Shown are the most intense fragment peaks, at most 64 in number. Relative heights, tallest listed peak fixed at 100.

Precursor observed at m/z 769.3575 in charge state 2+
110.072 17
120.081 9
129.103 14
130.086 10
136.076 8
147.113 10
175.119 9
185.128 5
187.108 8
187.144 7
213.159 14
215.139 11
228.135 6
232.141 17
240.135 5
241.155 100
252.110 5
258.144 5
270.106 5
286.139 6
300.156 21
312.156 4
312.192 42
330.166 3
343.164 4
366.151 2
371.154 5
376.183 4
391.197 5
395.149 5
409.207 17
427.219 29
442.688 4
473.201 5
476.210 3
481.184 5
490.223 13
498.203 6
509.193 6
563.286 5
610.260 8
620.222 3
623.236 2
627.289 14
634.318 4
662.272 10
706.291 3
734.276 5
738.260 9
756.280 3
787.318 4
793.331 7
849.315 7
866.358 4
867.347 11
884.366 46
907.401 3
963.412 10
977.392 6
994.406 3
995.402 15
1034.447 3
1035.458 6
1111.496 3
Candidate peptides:
* (fo)-VLADVQPC(cam)HNNDK | strong
Elemental formula: C63H100N20O23S
Theoretical neutral mass: 1536.6991 Da
Precursor error: +0.9 ppm
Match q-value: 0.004
Protein: Mucin-2 (Fcgbp, E9Q9C6)
Protein's organism: Mus musculus
Residues the ladder does not order: V1-L2, V5-Q6, N11-D12
Fragment annotation: 110.072 [H immonium], 129.103 [y1-H2O], 130.086 [y1-NH3], 147.113 [y1], 185.128 [int LA], 213.159 [a2], 228.135 [int VQ], 241.155 [b2], 252.110 [int HN], 286.139 [int ADV], 300.156 [int LAD], 312.192 [b3], 343.164 [int DVQ], 366.151 [int HNN], 376.183 [y3], 395.149 [int PC(cam)H], 409.207 [b4-H2O], 427.219 [b4], 442.688 [y7 2+], 473.201 [y4-NH3], 490.223 [y4], 498.203 [y8-NH3 2+], 509.193 [int PC(cam)HN], 610.260 [y5-NH3], 623.236 [int PC(cam)HNN], 627.289 [y5], 738.260 [int PC(cam)HNND], 787.318 [y6], 866.358 [y7-H2O], 867.347 [y7-NH3], 884.366 [y7], 995.402 [y8-NH3], 1111.496 [y9]

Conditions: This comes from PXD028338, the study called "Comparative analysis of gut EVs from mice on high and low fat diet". Species: Mus musculus. Enzymatic digestion was performed using trypsin. Spectrometer: Q Exactive HF.